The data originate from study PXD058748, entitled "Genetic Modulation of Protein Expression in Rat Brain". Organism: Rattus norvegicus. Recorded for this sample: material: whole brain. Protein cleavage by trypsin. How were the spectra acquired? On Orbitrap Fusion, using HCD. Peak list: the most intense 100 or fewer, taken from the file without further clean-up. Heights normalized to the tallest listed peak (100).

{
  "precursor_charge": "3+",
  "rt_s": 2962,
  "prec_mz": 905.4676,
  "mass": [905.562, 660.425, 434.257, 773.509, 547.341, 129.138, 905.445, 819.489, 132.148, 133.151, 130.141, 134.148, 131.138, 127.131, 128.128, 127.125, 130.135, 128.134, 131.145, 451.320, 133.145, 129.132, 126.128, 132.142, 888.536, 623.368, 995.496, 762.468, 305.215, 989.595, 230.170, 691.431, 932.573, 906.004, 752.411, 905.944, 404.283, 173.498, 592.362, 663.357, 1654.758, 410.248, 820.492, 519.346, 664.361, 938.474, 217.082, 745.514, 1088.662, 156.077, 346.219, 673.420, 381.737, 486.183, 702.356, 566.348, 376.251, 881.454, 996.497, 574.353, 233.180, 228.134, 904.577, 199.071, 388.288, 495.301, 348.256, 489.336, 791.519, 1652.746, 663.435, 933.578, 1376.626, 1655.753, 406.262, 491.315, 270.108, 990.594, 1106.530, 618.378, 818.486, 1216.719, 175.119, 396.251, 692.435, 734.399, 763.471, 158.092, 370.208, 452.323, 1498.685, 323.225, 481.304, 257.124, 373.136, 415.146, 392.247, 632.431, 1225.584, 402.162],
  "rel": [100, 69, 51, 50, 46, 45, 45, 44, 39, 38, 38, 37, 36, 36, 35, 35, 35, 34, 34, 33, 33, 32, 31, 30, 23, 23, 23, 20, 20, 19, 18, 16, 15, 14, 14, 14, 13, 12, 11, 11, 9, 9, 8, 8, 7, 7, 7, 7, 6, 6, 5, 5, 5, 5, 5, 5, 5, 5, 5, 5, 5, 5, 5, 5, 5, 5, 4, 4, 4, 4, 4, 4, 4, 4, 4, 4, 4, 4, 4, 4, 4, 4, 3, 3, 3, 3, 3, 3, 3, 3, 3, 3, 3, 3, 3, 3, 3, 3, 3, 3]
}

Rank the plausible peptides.
  (tmtpro)-VSTVAGIGVQGTDTEGGEEGDK(tmtpro) (confident)

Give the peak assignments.
126.13	tag reporter
127.13	tag reporter
127.13	tag reporter
128.13	tag reporter
128.13	tag reporter
129.13	tag reporter
129.14	tag reporter
130.14	tag reporter
130.14	tag reporter
131.14	tag reporter
131.15	tag reporter
132.14	tag reporter
132.15	tag reporter
133.15	tag reporter
133.15	tag reporter
134.15	tag reporter
228.13	internal VAG
305.22	whole tag
373.14	internal EGGE
402.16	internal QGTD
404.28	b1+
451.32	y1+
452.32	y1+ isotope
491.32	b2+
566.35	y2+
574.35	b3-H2O+
592.36	b3+
623.37	y3+
663.44	a4+
673.42	b4-H2O+
691.43	b4+
692.44	b4+ isotope
734.40	y4-H2O+
752.41	y4+
762.47	b5+
763.47	b5+ isotope
819.49	b6+
820.49	b6+ isotope
881.45	y5+
904.58	a7+
932.57	b7+
933.58	b7+ isotope
938.47	y6+
989.60	b8+
990.59	b8+ isotope
995.50	y7+
996.50	y7+ isotope
1088.66	b9+
1106.53	y8-H2O+
1216.72	b10+
1225.58	y9+
1498.69	y12+

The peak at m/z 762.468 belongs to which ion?
m/z 762.468 is b5+: the first 5 residues (VSTVA), charge 1+.

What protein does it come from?
NHL repeat containing 2 (Nhlrc2, A0ABK0M4I3), residues 311 to 332.

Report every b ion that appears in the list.
b1, b2, b3, b4, b5, b6, b7, b8, b9 and b10.